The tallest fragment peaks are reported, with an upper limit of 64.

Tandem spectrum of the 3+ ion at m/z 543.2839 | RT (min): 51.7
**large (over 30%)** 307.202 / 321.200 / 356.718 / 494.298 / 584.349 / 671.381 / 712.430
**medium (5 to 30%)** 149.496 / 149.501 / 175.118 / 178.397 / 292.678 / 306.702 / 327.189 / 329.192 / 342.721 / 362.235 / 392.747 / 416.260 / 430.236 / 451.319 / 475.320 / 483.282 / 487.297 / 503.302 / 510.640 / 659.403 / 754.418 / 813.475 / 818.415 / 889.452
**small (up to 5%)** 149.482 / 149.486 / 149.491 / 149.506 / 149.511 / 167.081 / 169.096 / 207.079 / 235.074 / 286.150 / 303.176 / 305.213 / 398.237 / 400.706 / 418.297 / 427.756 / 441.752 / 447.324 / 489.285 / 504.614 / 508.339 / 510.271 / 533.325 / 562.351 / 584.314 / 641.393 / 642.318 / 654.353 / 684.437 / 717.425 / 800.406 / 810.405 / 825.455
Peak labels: 175.118 [y1] | 286.150 [y2-NH3] | 292.678 [y5++] | 303.176 [y2] | 305.213 [intact tag] | 327.189 [y6-H2O++] | 362.235 [b1] | 400.706 [y7-H2O++] | 416.260 [y3] | 447.324 [a2] | 475.320 [b2] | 487.297 [y4] | 584.349 [y5] | 641.393 [b4-H3PO4] | 642.318 [b3] | 654.353 [y6-NH3] | 671.381 [y6] | 712.430 [b5-H3PO4] | 754.418 [y7-CH4SO] | 800.406 [y7-H2O] | 810.405 [b5] | 818.415 [y7] | 825.455 [y8-CH4SO] | 889.452 [y8]
Potential peptides:
1. (tmtpro)-GLS(ph)PAM(ox)SPALQR	90%
Modified residues: a TMTpro tag on the N-terminus, phosphorylation on S3 and oxidation on M6 | Monoisotopic mass: 1626.8125 Da | Intensity explained: 41% | Bonds covered: 11 of 11 | Source protein: Splicing factor ESS-2 homolog (ESS2, Q96DF8) | Position in protein: 389-400

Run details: Sample from Homo sapiens. Urea lysis, reduction/alkylation, LysC/trypsin digestion, TMTpro-18plex labelling, Fe-NTA phosphopeptide enrichment (mini-phos), StageTip desalting; nanoLC on Accucore C18 column, Orbitrap Fusion Lumos with FAIMSpro, high-resolution MS2. Recorded for this sample: extract: phosphopeptide enrichment (Fe-NTA). Cleavage enzyme: trypsin. Run on Orbitrap Fusion Lumos, fragmented with HCD.